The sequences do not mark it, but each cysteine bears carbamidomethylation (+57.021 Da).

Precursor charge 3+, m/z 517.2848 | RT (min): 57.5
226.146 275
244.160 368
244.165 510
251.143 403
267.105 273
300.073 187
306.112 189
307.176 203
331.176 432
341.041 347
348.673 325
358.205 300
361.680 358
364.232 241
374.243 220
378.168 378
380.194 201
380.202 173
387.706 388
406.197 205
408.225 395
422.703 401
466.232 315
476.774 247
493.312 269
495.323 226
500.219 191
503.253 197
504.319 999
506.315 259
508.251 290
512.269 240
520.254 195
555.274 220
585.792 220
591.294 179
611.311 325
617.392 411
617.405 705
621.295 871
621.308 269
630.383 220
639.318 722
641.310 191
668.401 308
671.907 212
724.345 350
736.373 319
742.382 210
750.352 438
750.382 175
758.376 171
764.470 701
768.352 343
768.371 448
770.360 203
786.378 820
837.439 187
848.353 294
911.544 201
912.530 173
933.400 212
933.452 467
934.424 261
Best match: LHEGTTFFLFIPK
Reliability: 99%
Also possible: n/a
Molecular formula: C77H112N16O18
Error: -1.0 ppm
Intensity explained: 34%
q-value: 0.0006
From protein: Adaptive-response sensory-kinase SasA (NEF87_003383, A0ABY6HUA2)
Protein positions: 687-699
Species: Candidatus Lokiarchaeum
Observed mass: 1548.833 Da
Ion assignments: {"y4": 504.319, "b6-H2O": 621.295, "b7": 786.378, "b6": 639.318, "y5": 617.405, "y6": 764.470, "y2": 244.165, "b8": 933.452, "b7-H2O": 768.371, "int LFI": 374.243, "b3": 380.194, "y7": 911.544, "b5-H2O": 520.254}

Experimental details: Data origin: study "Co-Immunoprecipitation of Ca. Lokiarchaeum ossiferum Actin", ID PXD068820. Sample: Candidatus Lokiarchaeum ossiferum. Recorded for this sample: material: formaldehyde-crosslinked cell lysate; treatment: anti-Lokiactin antibody pull-down; extract: immunoprecipitation, on-bead digest. The proteins had been digested by trypsin. What were the spectra measured on? timsTOF HT.